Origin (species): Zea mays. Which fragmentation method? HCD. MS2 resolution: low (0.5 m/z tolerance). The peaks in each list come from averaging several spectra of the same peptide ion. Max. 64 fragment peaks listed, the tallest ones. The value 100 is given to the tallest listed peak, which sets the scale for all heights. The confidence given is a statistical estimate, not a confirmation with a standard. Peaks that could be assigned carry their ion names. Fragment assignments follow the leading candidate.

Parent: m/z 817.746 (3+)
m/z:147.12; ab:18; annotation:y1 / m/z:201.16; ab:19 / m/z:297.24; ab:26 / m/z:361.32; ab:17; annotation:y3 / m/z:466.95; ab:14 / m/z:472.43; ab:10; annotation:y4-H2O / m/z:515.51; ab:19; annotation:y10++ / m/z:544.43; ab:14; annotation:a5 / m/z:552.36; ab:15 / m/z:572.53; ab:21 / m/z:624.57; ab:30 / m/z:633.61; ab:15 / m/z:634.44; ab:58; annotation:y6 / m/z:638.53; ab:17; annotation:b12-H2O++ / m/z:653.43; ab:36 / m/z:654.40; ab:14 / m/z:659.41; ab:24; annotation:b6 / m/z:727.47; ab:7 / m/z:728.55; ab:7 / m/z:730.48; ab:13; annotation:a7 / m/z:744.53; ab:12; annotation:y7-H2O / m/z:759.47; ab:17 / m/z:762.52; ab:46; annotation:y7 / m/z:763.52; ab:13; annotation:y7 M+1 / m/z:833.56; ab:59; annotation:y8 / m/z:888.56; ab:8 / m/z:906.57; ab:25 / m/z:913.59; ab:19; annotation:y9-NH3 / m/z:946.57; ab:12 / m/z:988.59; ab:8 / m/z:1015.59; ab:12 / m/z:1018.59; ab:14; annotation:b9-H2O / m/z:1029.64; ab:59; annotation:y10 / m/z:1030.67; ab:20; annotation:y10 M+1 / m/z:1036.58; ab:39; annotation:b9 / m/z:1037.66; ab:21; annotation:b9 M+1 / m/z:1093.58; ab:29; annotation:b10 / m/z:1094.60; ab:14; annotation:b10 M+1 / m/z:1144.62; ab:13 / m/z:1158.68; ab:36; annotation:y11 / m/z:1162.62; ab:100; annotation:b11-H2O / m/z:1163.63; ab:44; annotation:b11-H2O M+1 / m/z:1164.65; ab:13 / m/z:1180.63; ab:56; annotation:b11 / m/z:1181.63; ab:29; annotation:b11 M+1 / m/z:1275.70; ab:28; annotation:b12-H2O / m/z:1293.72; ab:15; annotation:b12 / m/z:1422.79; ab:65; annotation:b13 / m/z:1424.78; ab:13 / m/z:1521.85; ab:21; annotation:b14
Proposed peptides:
1. FSLSHSVFMGSLEVPAQGSETIK 0.99
Modifications: none | Calculated monoisotopic mass: 2450.2152 Da | Matched intensity: 74% | Backbone bonds with an ion: 12 of 22 | Stretches of unproven order: F1-S6, V7-M9, G18-E20, T21-I22